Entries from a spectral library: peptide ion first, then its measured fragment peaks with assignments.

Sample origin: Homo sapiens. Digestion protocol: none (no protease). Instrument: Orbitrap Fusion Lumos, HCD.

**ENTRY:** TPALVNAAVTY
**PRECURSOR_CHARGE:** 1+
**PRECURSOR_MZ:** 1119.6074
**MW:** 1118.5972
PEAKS
141.102 6 "internal PA-CO" / 169.097 30 "internal PA" / 171.113 10 "a(2)" / 186.087 17 "internal NA" / 186.124 6 / 199.108 18 "b(2)" / 201.123 6 "internal VT" / 252.134 16 / 257.124 33 "internal NAA" / 270.145 87 "b(3)"
282.181 68 "internal PAL" / 283.127 7 "y(2)" / 285.155 16 "internal VNA" / 339.166 11 / 351.202 6 / 353.255 24 / 355.234 37 "a(4)" / 356.193 26 "internal VNAA" / 358.172 7 / 365.218 21
381.250 51 "internal PALV" / 383.229 100 "b(4)" / 398.239 10 "internal ALVN" / 409.245 9 / 422.204 6 / 424.256 8 / 435.223 6 "y(4)-H2O" / 437.276 9 / 439.229 9 / 450.271 7
452.251 6 / 454.301 26 "a(5)" / 455.261 6 / 457.240 11 / 464.287 33 "b(5)-H2O" / 469.276 13 / 478.266 13 / 480.245 6 / 482.297 48 "b(5)" / 495.293 16 "internal PALVN"
508.313 14 / 549.304 13 / 551.322 6 / 566.330 28 "internal PALVNA" / 568.347 6 "a(6)" / 578.331 16 "b(6)-H2O" / 579.314 21 "b(6)-NH3" / 596.340 21 "b(6)" / 620.344 13 / 622.366 9
632.342 11 / 637.367 18 / 639.392 10 / 649.367 26 "b(7)-H2O" / 650.351 16 "b(7)-NH3" / 667.377 47 "b(7)" / 693.392 9 / 703.377 14 / 710.422 8 "a(8)" / 720.405 27 "b(8)-H2O"
721.388 24 "b(8)-NH3" / 738.414 30 "b(8)" / 819.471 10 "b(9)-H2O" / 837.482 11 "b(9)"
Est. probability: 0.99

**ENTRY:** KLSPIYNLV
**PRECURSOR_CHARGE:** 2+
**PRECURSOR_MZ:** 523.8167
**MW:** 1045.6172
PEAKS
118.086 25 "y(1)" / 120.081 5 / 129.102 14 / 132.102 3 / 136.076 36 "immonium Y" / 171.113 6 / 173.128 3 / 183.113 3 / 183.149 5 "internal PI-CO" / 200.139 10 "internal NL-CO"
202.108 4 / 211.144 5 "internal PI" / 228.134 7 "internal NL" / 231.170 21 "y(2)" / 235.144 5 / 242.186 8 "b(2)" / 263.139 7 / 278.113 30 "internal YN" / 282.181 3 / 298.176 5 "internal LSP"
324.217 3 / 329.218 17 "b(3)" / 346.176 9 / 374.207 6 "internal PIY" / 390.672 4 / 391.198 5 "internal IYN" / 408.734 4 "b(7)^2+" / 426.271 5 "b(4)" / 441.202 3 / 441.703 4
445.245 10 / 450.208 8 / 461.238 5 "internal SPIY" / 465.277 3 "b(8)^2+" / 488.250 13 "internal PIYN" / 491.251 4 "y(4)-NH3" / 511.360 8 "a(5)" / 521.345 5 "b(5)-H2O" / 539.355 66 "b(5)" / 575.282 7
601.333 6 "internal PIYNL" / 617.379 3 / 668.384 4 / 669.381 7 / 670.393 6 / 674.424 3 "a(6)" / 684.406 4 "b(6)-H2O" / 688.366 8 / 701.385 7 "y(6)-NH3" / 702.419 49 "b(6)"
718.413 5 "y(6)" / 771.437 4 / 781.424 8 / 783.453 3 / 788.477 5 / 798.450 5 "b(7)-H2O" / 799.435 48 "b(7)-NH3" / 801.451 3 / 811.539 3 / 816.461 100 "b(7)"
901.551 10 "a(8)" / 911.531 4 "b(8)-H2O" / 912.521 9 "b(8)-NH3" / 929.545 34 "b(8)"
Est. probability: 0.99